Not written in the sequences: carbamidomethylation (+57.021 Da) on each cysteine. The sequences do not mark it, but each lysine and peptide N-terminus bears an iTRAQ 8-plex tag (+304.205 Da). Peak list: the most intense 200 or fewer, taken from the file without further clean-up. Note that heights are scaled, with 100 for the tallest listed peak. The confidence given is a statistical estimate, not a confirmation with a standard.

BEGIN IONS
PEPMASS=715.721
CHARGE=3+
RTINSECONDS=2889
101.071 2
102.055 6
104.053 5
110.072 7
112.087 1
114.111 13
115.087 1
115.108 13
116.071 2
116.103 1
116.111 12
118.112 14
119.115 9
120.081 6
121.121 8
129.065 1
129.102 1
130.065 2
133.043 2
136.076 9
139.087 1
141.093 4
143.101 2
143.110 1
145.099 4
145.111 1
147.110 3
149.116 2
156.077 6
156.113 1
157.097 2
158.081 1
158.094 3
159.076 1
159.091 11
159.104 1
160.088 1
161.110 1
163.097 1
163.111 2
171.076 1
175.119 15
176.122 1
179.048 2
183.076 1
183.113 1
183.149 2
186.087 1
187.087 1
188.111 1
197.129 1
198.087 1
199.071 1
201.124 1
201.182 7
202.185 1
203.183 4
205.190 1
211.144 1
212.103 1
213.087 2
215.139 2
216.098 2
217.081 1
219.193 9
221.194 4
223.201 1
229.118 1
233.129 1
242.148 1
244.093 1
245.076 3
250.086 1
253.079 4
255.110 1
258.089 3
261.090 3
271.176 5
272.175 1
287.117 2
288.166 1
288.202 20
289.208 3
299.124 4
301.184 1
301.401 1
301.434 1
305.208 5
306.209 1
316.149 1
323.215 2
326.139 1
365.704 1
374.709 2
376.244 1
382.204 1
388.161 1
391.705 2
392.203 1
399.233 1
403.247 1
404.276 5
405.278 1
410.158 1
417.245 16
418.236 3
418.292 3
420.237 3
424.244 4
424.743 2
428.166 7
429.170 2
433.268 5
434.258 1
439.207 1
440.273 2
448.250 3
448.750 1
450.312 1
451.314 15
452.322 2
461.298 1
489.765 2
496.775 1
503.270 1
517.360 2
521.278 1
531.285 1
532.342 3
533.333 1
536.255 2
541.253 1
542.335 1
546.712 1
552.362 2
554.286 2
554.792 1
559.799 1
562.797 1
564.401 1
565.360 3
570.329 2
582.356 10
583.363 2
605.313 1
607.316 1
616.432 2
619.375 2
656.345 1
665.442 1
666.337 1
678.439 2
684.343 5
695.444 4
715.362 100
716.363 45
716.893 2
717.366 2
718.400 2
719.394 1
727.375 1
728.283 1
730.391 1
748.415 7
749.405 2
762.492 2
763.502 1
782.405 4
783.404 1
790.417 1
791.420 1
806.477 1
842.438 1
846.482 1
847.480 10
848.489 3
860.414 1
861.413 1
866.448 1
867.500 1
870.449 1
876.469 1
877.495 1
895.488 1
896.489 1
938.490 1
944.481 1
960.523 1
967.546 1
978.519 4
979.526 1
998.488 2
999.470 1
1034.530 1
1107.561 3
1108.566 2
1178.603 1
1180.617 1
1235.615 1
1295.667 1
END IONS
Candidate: QVSEVMEAGSQLMK - 99%
Calculated mass: 2144.1431 Da
Cleavages seen: 12 of 13
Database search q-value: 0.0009
Protein: Dystonin (C7M84_001424, A0A423TTR8)
Protein positions: 2286-2299
Measured neutral mass: 2144.141 Da
Order taken from the database: S10-Q11
Interpreted peaks: 101.071 is imm(Q) | 102.055 is imm(E) | 104.053 is imm(M) | 114.111 is reporter | 115.108 is reporter | 116.103 is reporter | 116.111 is reporter | 118.112 is reporter | 119.115 is reporter | 121.121 is reporter | 198.087 is internal-AGS-H2O | 216.098 is internal-AGS | 316.149 is internal-VSE | 433.268 is b1+ | 451.314 is y1+ | 532.342 is b2+ | 582.356 is y2+ | 583.363 is y2+ iso1 | 619.375 is b3+ | 695.444 is y3+ | 730.391 is b4-H2O+ | 748.415 is b4+ | 806.477 is y4-NH3+ | 847.480 is b5+ | 848.489 is b5+ iso1 | 960.523 is b6-H2O+ | 967.546 is y6+ | 978.519 is b6+ | 979.526 is b6+ iso1 | 1107.561 is b7+ | 1108.566 is b7+ iso1 | 1178.603 is b8+ | 1235.615 is b9+

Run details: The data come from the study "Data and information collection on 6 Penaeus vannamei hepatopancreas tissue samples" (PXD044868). Biological source: Penaeus vannamei. Experimental condition: material: hepatopancreas; treatment: white spot syndrome virus infection; time: 12 h post infection. For digestion, trypsin was used. Tandem mass spectra were obtained on Q Exactive HF.